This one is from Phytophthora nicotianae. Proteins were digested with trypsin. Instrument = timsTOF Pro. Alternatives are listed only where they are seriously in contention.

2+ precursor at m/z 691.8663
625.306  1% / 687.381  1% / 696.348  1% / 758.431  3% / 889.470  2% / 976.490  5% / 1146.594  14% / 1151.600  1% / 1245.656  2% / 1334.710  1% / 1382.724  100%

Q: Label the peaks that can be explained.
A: 625.31 is b6+, 687.38 is y7+, 696.35 is b7+, 889.47 is y9+, 976.49 is y10+, 1146.59 is y12+, 1151.60 is b12+, 1245.66 is y13+, 1382.72 is parent+

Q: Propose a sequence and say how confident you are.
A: HVGLSMAGLVADGR [0.99]

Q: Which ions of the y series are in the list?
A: y7, y9, y10, y12 and y13.

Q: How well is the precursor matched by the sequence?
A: From the calculated m/z, 691.8641, an error of +3.2 ppm follows.

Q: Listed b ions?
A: b6, b7 and b12.

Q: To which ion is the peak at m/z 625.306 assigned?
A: m/z 625.306, ion b6+, the first 6 residues (HVGLSM), charge 1+.